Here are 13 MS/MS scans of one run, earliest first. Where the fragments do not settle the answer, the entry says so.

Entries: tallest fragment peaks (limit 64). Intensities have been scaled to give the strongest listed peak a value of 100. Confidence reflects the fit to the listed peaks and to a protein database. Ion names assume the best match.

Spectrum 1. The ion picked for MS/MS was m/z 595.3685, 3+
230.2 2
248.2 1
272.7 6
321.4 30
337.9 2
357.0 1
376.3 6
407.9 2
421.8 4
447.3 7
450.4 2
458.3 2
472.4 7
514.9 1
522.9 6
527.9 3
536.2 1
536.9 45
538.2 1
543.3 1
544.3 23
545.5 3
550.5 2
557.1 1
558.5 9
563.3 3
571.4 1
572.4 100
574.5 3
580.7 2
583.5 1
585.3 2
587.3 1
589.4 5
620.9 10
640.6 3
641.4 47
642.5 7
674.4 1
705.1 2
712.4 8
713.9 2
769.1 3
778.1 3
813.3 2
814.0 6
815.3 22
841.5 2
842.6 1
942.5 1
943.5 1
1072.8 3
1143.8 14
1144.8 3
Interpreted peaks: 376.3 -> y1 +K[TMT6plex] | 447.3 -> y2 +A | 544.3 -> y3 +P | 272.7 -> y3²⁺ | 641.4 -> y4 +P | 321.4 -> y4²⁺ | 712.4 -> y5 +A | 841.5 -> y6 +E | 337.9 -> b2²⁺ +[TMT6plex]-K[TMT6plex]S | 1072.8 -> b6 | 536.9 -> b6²⁺ | 1143.8 -> b7 +A | 572.4 -> b7²⁺ | 620.9 -> b8²⁺ +P | 527.9 -> b6-H2O²⁺ | 563.3 -> b7-H2O²⁺ | 589.4 -> precursor-H2O³⁺ | 545.5 -> y3+i | 642.5 -> y4+i | 1144.8 -> b7+i
Likeliest peptide: [TMT6plex]-K[TMT6plex]SPATEAPPAK[TMT6plex]
Certainty: 0.99
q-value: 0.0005
Order not fixed by the main ion series: K1-S2, P3-T5

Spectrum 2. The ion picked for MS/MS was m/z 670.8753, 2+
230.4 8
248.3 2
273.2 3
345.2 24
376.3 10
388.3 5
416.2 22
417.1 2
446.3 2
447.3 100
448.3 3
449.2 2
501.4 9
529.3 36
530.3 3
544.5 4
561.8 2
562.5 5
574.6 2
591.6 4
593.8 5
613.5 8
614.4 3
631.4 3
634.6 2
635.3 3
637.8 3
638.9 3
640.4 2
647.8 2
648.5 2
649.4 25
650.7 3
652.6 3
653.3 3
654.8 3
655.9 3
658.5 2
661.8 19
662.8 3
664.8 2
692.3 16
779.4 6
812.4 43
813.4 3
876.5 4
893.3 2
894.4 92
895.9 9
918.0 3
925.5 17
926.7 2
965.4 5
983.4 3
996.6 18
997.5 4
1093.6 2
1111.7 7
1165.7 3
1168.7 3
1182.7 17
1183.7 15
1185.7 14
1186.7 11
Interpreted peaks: 376.3 -> y1 +K[TMT6plex] | 447.3 -> y2 +A | 562.5 -> y3 +D | 649.4 -> y4 +S | 812.4 -> y5 +Y | 925.5 -> y6 +I | 996.6 -> y7 +A | 345.2 -> b1 +[TMT6plex]-D | 416.2 -> b2 +A | 529.3 -> b3 +I | 692.3 -> b4 +Y | 779.4 -> b5 +S | 894.4 -> b6 +D | 965.4 -> b7 +A | 631.4 -> y4-H2O | 876.5 -> b6-H2O | 388.3 -> a2 | 501.4 -> a3 | 661.8 -> precursor-H2O²⁺ | 417.1 -> b2+i | 448.3 -> y2+i | 530.3 -> b3+i | 813.4 -> y5+i | 997.5 -> y7+i
Likeliest peptide: [TMT6plex]-DAIYSDAK[TMT6plex]
Certainty: 0.99
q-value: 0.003
Order not fixed by the main ion series: none

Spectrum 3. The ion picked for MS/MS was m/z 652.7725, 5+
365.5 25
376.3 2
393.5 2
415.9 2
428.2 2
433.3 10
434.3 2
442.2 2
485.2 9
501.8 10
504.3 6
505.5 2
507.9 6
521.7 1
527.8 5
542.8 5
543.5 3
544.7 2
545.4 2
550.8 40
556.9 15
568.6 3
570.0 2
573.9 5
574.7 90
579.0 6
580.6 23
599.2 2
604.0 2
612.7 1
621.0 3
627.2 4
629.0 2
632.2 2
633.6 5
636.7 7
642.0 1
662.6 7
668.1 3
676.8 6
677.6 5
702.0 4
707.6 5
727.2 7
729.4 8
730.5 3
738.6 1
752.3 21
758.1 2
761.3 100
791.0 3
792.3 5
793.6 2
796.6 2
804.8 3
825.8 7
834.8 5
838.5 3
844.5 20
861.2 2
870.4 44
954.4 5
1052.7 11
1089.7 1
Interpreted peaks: 433.3 -> y2 +GK[TMT6plex] | 504.3 -> y3 +A | 729.4 -> y5 +PQ | 365.5 -> y5²⁺ | 761.3 -> y14²⁺ | 870.4 -> b13²⁺ | 752.3 -> y14-H2O²⁺ or y14-NH3²⁺ | 434.3 -> y2+i | 730.5 -> y5+i
Likeliest peptide: [TMT6plex]-TPK[TMT6plex]PTTPAAEQSAPAPVPASATPQAGK[TMT6plex] with an M+1 precursor
Certainty: 0.95
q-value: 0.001
Order not fixed by the main ion series: T1-A13, P14-T22, P23-Q24, G26-K27

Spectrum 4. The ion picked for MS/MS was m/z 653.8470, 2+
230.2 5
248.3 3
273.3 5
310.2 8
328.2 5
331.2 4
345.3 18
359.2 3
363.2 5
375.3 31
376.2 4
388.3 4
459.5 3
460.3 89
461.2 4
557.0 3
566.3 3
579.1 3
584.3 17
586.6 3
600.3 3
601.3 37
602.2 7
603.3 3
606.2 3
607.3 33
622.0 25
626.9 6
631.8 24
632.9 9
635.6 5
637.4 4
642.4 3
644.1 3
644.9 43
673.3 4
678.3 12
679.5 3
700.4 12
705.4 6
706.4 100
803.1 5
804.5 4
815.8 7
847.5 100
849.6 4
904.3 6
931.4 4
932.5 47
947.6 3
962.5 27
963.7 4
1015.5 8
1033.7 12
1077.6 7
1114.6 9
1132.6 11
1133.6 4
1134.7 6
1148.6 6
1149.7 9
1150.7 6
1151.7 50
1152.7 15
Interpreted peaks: 375.3 -> y3 +TVR | 601.3 -> y5 +PQ[Deamidated] | 700.4 -> y6 +V | 847.5 -> y7 +F | 962.5 -> y8 +D | 345.3 -> b1 +[TMT6plex]-D | 460.3 -> b2 +D | 607.3 -> b3 +F | 706.4 -> b4 +V | 932.5 -> b6 +PQ[Deamidated] | 1132.6 -> b8 +TV | 584.3 -> y5-NH3 | 1015.5 -> b7-H2O | 1114.6 -> b8-H2O | 678.3 -> a4 | 644.9 -> precursor-H2O²⁺ | 376.2 -> y3+i | 461.2 -> b2+i | 602.2 -> y5+i | 963.7 -> y8+i | 1133.6 -> b8+i
Likeliest peptide: [TMT6plex]-DDFVPQ[Deamidated]TVR
Certainty: 0.95
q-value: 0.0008
Order not fixed by the main ion series: P5-Q6, T7-V8

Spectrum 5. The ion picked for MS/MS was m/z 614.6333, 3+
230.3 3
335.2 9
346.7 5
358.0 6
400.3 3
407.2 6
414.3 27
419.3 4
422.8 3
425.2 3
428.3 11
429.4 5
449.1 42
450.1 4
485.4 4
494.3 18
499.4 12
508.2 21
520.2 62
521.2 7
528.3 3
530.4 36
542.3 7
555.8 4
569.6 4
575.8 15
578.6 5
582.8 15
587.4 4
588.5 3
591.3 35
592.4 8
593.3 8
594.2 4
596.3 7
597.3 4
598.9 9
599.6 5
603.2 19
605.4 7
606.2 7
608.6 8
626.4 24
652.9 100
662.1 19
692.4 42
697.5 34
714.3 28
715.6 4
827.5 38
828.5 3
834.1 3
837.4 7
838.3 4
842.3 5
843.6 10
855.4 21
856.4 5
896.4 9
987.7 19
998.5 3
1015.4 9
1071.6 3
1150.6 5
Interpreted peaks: 335.2 -> y2 +C[Carbamidomethyl]R | 449.1 -> y3 +N | 520.2 -> y4 +A | 591.3 -> y5 +A | 692.4 -> y6 +T | 346.7 -> y6²⁺ | 855.4 -> y7 +Y | 428.3 -> y7²⁺ | 1015.4 -> y8 +C[Carbamidomethyl] | 508.2 -> y8²⁺ | 542.3 -> b3 +[TMT6plex]-QAL | 714.3 -> b5 +GD | 827.5 -> b6 +I | 414.3 -> b6²⁺ | 494.3 -> b7²⁺ +C[Carbamidomethyl] | 1150.6 -> b8 +Y | 575.8 -> b8²⁺ | 626.4 -> b9²⁺ +T | 662.1 -> b10²⁺ +A | 697.5 -> b11²⁺ +A | 837.4 -> y7-H2O | 499.4 -> y8-H2O²⁺ | 652.9 -> b10-H2O²⁺ | 608.6 -> precursor-H2O³⁺ | 450.1 -> y3+i | 521.2 -> y4+i | 592.4 -> y5+i | 828.5 -> b6+i | 856.4 -> y7+i
Likeliest peptide: [TMT6plex]-QALGDIC[Carbamidomethyl]YTAANC[Carbamidomethyl]R
Certainty: 0.99
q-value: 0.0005
Order not fixed by the main ion series: Q1-L3, G4-D5, C13-R14

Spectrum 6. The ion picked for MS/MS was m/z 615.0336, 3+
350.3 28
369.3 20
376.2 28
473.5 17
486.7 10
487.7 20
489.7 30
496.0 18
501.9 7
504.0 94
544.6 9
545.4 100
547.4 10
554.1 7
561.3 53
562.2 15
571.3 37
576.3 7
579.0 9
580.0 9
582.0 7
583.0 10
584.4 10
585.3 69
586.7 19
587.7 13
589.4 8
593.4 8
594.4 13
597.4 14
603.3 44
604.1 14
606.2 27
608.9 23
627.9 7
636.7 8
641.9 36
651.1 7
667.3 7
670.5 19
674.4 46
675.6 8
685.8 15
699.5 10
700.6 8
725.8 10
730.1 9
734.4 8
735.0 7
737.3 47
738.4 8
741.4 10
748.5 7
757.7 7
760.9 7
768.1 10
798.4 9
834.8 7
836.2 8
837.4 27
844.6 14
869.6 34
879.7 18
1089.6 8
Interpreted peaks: 376.2 -> y1 +K[TMT6plex] | 561.3 -> y3 +GQ | 674.4 -> y4 +L | 837.4 -> y5 +Y | 487.7 -> y6²⁺ +H | 636.7 -> y10²⁺ | 571.3 -> b3 +[TMT6plex]-VLQ[Deamidated] | 741.4 -> b5 +AV | 798.4 -> b6 +G | 869.6 -> b7 +A | 504.0 -> b8²⁺ +H | 585.3 -> b9²⁺ +Y | 641.9 -> b10²⁺ +L | 670.5 -> b11²⁺ +G | 734.4 -> b12²⁺ +Q | 627.9 -> y10-H2O²⁺ | 576.3 -> b9-H2O²⁺ | 562.2 -> y3+i | 675.6 -> y4+i
Likeliest peptide: [TMT6plex]-VLQ[Deamidated]AVGAHYLGQK[TMT6plex]
Certainty: 0.90
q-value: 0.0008
Order not fixed by the main ion series: V1-Q3, A4-V5

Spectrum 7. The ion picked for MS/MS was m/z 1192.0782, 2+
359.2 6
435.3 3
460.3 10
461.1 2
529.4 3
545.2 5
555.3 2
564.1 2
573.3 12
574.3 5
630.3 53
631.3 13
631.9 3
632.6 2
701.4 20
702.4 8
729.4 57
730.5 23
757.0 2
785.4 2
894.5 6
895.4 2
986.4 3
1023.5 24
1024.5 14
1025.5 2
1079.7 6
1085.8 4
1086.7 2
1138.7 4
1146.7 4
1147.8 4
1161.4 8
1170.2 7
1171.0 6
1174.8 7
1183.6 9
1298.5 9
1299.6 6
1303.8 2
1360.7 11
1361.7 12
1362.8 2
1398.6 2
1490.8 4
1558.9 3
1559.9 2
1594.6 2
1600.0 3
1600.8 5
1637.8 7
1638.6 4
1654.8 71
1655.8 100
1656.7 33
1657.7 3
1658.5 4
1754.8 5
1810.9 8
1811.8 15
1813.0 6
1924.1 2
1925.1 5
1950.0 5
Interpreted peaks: 435.3 -> y3 +LFR | 894.5 -> y7 | 1023.5 -> y8 +E | 1138.7 -> y9 +D | 1298.5 -> y10 +C[Carbamidomethyl] | 1654.8 -> y13 +PC[Carbamidomethyl]V | 1810.9 -> y15 +GV | 359.2 -> b1 +[TMT6plex]-E | 460.3 -> b2 +T | 573.3 -> b3 +L | 630.3 -> b4 +G | 729.4 -> b5 +V | 1360.7 -> b10 | 555.3 -> b3-H2O | 545.2 -> a3 | 701.4 -> a5 | 461.1 -> b2+i | 574.3 -> b3+i | 631.3 -> b4+i | 730.5 -> b5+i | 895.4 -> y7+i | 1024.5 -> y8+i | 1299.6 -> y10+i | 1361.7 -> b10+i
Likeliest peptide: [TMT6plex]-ETLGVPC[Carbamidomethyl]VC[Carbamidomethyl]DETTQELFR
Certainty: 0.99
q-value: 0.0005
Order not fixed by the main ion series: P6-V8, T12-E15, L16-R18

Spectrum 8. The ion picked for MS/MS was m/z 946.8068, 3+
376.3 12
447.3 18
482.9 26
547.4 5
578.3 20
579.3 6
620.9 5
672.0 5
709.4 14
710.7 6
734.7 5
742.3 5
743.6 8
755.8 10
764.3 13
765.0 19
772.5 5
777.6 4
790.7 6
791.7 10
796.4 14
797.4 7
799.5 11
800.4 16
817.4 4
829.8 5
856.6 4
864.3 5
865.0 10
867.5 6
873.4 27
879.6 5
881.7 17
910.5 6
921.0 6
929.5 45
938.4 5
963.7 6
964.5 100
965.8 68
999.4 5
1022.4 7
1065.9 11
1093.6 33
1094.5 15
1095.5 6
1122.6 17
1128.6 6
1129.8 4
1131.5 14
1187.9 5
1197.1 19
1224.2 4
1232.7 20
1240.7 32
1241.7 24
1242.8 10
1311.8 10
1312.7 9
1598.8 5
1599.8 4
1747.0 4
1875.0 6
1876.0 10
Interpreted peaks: 376.3 -> y1 +K[TMT6plex] | 447.3 -> y2 +A | 578.3 -> y3 +M | 709.4 -> y4 +M | 796.4 -> y5 +S | 867.5 -> y6 +A | 964.5 -> y7 +P | 482.9 -> y7²⁺ | 1093.6 -> y8 +E | 547.4 -> y8²⁺ | 1240.7 -> y9 +F | 620.9 -> y9²⁺ | 1311.8 -> y10 +A | 799.5 -> y13²⁺ +TNA | 742.3 -> b6 | 999.4 -> b9 +SVA | 1128.6 -> b10 +E | 672.0 -> b12²⁺ +IT | 764.3 -> b14²⁺ +NA | 1598.8 -> b15 +A | 873.4 -> b16²⁺ +F | 1875.0 -> b17 +E | 1022.4 -> b19²⁺ +PA | 1065.9 -> b20²⁺ +S | 910.5 -> b8-H2O | 755.8 -> b14-H2O²⁺ or b14-NH3²⁺ | 579.3 -> y3+i | 797.4 -> y5+i | 1094.5 -> y8+i | 1129.8 -> b10+i | 1312.7 -> y10+i | 1599.8 -> b15+i
Likeliest peptide: AYHEQLSVAEITNAAFEPASMMAK[TMT6plex]
Certainty: 0.99
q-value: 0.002
Order not fixed by the main ion series: A1-L6, S7-A9, N13-A14

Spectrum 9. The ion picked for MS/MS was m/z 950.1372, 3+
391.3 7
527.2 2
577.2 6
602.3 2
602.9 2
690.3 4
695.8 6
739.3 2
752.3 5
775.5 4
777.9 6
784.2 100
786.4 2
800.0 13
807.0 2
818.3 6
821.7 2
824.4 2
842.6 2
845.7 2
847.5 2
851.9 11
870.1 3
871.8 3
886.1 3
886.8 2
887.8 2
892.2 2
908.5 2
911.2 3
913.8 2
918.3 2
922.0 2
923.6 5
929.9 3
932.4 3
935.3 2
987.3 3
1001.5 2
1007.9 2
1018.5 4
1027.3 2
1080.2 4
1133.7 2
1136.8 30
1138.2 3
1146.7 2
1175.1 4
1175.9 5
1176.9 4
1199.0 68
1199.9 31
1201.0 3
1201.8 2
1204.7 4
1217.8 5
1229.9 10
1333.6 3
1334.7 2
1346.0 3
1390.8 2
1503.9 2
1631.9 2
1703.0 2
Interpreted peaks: 391.3 -> y3 +SQ[Deamidated]R | 577.2 -> y4 +W | 690.3 -> y5 +L | 818.3 -> y6 +Q | 1018.5 -> y8 +AE | 1146.7 -> y9 +Q | 1217.8 -> y10 +A | 1133.7 -> b8 | 1204.7 -> b9 +A | 1333.6 -> b10 +E | 1390.8 -> b11 +G | 695.8 -> b11²⁺ | 1503.9 -> b12 +L | 752.3 -> b12²⁺ | 1631.9 -> b13 +Q | 1703.0 -> b14 +A | 851.9 -> b14²⁺ | 1080.2 -> b18²⁺ | 1136.8 -> b19²⁺ +L | 1229.9 -> b20²⁺ +W | 1334.7 -> b10+i
Likeliest peptide: [TMT6plex]-LALNTC[Carbamidomethyl]C[Carbamidomethyl]AAEGLQAQAEQLWSQ[Deamidated]R
Certainty: 0.95
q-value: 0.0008
Order not fixed by the main ion series: L1-A8, A16-E17, S21-R23

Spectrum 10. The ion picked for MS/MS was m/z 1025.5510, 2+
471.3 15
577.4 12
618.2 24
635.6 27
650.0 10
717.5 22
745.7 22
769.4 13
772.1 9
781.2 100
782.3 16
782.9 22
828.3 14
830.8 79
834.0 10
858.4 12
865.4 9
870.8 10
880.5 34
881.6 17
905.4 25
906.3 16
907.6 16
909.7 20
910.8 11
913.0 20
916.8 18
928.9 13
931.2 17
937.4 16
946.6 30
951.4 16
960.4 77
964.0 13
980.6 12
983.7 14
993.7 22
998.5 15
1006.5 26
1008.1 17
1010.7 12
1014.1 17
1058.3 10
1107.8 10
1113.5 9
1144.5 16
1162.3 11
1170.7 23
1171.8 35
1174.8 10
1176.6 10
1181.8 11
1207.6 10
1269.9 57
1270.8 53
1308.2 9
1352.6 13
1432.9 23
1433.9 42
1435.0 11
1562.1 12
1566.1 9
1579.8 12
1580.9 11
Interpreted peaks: 618.2 -> y7 | 781.2 -> y8 +Y | 880.5 -> y9 +V | 993.7 -> y10 +L | 1181.8 -> y12 +ST | 1579.8 -> y16 | 471.3 -> b3 +[TMT6plex]-LGA | 1170.7 -> b10 | 1269.9 -> b11 +V | 1432.9 -> b12 +Y | 782.3 -> y8+i | 881.6 -> y9+i | 1270.8 -> b11+i | 1580.9 -> y16+i
Likeliest peptide: [TMT6plex]-LGAPEATSTLVYGAVDGSL
Certainty: 0.75

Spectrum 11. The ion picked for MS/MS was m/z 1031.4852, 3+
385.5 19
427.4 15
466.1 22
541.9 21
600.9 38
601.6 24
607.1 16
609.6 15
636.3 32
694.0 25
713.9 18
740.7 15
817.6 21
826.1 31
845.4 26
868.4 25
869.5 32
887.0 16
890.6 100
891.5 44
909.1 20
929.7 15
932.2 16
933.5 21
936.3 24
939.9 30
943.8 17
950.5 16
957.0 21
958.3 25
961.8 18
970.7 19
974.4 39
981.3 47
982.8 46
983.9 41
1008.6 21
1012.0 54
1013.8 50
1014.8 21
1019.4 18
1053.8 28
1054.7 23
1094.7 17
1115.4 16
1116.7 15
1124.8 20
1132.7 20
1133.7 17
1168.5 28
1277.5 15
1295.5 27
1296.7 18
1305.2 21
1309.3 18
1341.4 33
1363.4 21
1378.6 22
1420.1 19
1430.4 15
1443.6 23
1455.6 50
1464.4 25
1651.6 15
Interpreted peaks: 466.1 -> y4 | 845.4 -> y7 +SYE | 974.4 -> y8 +E | 1132.7 -> y10 +TG | 1295.5 -> y11 +Y | 385.5 -> b6²⁺ | 868.4 -> b7 +V | 939.9 -> b8 +A | 1053.8 -> b9 +N | 600.9 -> b10²⁺ +F | 826.1 -> b14²⁺ | 981.3 -> b16²⁺ +FY | 1124.8 -> b19²⁺ +TGE | 1168.5 -> b20²⁺ +S | 1378.6 -> b23²⁺ +YEQ | 1464.4 -> b25²⁺ +TA | 1277.5 -> y11-H2O | 890.6 -> b15-H2O²⁺ | 1305.2 -> b22-H2O²⁺ | 1455.6 -> b25-H2O²⁺ | 1054.7 -> b9+i | 1133.7 -> y10+i | 1296.7 -> y11+i
Likeliest peptide: [TMT6plex]-VAAANIVANFADYTFYTGESYEQTAM[Oxidation]
Certainty: 0.90
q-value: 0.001
Order not fixed by the main ion series: V1-I6, A11-T14, T17-G18, Y21-E22, T24-A25

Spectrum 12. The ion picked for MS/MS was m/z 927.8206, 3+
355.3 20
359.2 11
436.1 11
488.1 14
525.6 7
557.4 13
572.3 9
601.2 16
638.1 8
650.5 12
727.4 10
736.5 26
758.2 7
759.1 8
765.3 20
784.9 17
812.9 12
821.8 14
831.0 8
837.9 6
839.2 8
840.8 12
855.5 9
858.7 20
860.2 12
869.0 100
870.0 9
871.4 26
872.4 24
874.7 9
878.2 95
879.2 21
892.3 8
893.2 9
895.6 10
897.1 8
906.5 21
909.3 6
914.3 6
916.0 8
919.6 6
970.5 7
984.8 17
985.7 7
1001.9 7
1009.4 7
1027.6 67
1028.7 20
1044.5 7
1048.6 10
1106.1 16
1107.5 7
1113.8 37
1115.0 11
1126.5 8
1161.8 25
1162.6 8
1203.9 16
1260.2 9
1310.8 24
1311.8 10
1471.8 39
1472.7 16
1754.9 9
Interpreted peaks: 970.5 -> y9 | 1027.6 -> y10 +G | 1126.5 -> y11 +V | 1310.8 -> y13 +PS | 871.4 -> b7 | 984.8 -> b8 +L | 1113.8 -> b9 +E | 650.5 -> b11²⁺ +GE | 1471.8 -> b13 +GD | 736.5 -> b13²⁺ | 784.9 -> b14²⁺ +P | 1754.9 -> b16 +SV | 878.2 -> b16²⁺ | 906.5 -> b17²⁺ +G | 1203.9 -> b23²⁺ | 1260.2 -> b24²⁺ +L | 855.5 -> y8-H2O | 1009.4 -> y10-H2O | 727.4 -> b13-H2O²⁺ | 869.0 -> b16-H2O²⁺ | 572.3 -> y5 or b4 | 985.7 -> b8+i | 1028.7 -> y10+i | 1115.0 -> b9+i | 1311.8 -> y13+i | 1472.7 -> b13+i
Likeliest peptide: [TMT6plex]-ALTGDALLEGEGDPSVGPAETPVLLM
Certainty: 0.90
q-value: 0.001
Order not fixed by the main ion series: A1-L7, G10-E11, G12-D13, P18-V23, L25-M26

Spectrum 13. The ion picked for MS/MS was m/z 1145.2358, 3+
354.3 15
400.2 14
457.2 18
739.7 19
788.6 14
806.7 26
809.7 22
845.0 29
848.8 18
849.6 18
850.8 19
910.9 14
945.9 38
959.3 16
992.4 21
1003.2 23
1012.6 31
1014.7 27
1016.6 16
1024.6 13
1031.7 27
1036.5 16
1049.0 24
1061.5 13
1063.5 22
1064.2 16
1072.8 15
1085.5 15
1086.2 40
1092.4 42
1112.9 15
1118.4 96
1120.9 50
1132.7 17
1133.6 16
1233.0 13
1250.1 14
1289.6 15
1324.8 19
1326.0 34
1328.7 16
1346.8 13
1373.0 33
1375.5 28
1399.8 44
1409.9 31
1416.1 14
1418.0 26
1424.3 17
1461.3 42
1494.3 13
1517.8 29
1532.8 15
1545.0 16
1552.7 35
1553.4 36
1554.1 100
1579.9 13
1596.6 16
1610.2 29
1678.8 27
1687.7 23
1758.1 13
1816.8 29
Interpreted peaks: 457.2 -> y5 | 788.6 -> y8 +AEM | 992.4 -> y10 +GF | 1063.5 -> y11 +A | 809.7 -> y17²⁺ | 1324.8 -> y27²⁺ | 1687.7 -> b14 | 1250.1 -> b23²⁺ | 1552.7 -> b29²⁺ | 1328.7 -> b10-NH3 | 400.2 -> y4 or b2
Likeliest peptide: [TMT6plex]-AVPQC[Carbamidomethyl]VSDC[Carbamidomethyl]VDAGVQGAIILSAGFAEMGAPGR with an M+1 precursor
Certainty: 0.70
Other contenders: [TMT6plex]-AVPQ[Deamidated]C[Carbamidomethyl]VSDC[Carbamidomethyl]VDAGVQGAIILSAGFAEMGAPGR (0.10)

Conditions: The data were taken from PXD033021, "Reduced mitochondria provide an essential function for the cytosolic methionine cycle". The sample under study is from Paratrimastix pyriformis. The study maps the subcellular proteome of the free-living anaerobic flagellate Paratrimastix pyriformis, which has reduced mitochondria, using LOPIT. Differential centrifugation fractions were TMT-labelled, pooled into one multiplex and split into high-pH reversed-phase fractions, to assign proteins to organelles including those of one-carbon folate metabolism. Sample conditions: material: cells; tmt channels: differential centrifugation subcellular fractions (LOPIT). Cleavage enzyme: trypsin. The mass spectrometer used was Orbitrap Fusion, with CID as the fragmentation method. Fragment m/z values are accurate only to about 0.5.